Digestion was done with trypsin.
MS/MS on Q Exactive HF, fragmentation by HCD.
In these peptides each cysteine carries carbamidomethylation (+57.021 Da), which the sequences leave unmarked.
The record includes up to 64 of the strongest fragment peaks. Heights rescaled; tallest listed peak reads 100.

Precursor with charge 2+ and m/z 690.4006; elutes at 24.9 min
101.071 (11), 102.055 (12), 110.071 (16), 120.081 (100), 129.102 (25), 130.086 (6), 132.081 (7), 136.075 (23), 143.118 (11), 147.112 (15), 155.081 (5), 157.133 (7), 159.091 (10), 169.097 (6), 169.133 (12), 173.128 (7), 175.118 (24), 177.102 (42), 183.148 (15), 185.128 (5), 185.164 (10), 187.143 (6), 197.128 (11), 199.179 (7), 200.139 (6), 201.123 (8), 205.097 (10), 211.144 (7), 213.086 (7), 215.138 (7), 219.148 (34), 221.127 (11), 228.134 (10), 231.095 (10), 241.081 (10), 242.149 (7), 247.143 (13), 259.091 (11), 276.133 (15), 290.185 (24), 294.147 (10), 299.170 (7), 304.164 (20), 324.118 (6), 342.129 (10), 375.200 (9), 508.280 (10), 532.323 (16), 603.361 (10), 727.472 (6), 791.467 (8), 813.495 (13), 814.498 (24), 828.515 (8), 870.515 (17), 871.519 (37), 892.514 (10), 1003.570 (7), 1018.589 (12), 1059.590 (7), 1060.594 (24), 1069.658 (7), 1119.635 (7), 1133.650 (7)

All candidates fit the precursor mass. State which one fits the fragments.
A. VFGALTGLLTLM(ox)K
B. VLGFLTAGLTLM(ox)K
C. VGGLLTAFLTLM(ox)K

The answer is A.

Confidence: 0.99
Fragment assignments:
147.112  y1
294.147  y2
508.280  y4
791.467  y7
892.514  y8
1133.650  y11
247.143  b2
304.164  b3
375.200  b4
129.102  y1-H2O
130.086  y1-NH3
727.472  y7-CH4SO
828.515  y8-CH4SO
1069.658  y11-CH4SO
219.148  a2
242.149  int GAL
276.133  int FGA
120.081  imm F
Looks chimeric with: EETFGPLAPLFR [z=2] - y1 175.118, b2 259.091, y4 532.323, y5 603.361, y7 813.495, y8 870.515